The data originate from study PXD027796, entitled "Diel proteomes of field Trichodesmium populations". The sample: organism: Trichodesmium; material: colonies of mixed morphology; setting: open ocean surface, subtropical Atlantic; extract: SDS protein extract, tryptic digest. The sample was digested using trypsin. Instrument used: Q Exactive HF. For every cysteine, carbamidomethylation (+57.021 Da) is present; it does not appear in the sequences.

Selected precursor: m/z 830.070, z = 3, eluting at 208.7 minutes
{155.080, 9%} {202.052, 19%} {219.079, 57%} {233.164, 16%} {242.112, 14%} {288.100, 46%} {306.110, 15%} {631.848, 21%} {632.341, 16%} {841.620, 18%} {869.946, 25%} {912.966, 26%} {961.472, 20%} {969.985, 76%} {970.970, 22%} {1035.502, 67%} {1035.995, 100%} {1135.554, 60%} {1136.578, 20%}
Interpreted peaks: y18 2+ 13C = 1035.995, y17 2+ = 969.985, y18 2+ = 1035.502, y20 2+ = 1135.554, b2 = 219.079, b3-H2O = 288.100, y16 2+ = 912.966, y11 2+ = 631.848, y17-NH3 2+ = 961.472, b3 = 306.110, b3-CH4SO = 242.112, b2-CH4SO = 155.080
Candidate: AM[Oxidation]SIMNSFVNDIFERIAAEASR (90%)
Calculated mass: 2487.1886 Da
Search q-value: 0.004
Observed mass: 2487.188 Da
Order not fixed by the main ion series: A1-M2, S7-D11, I12-R22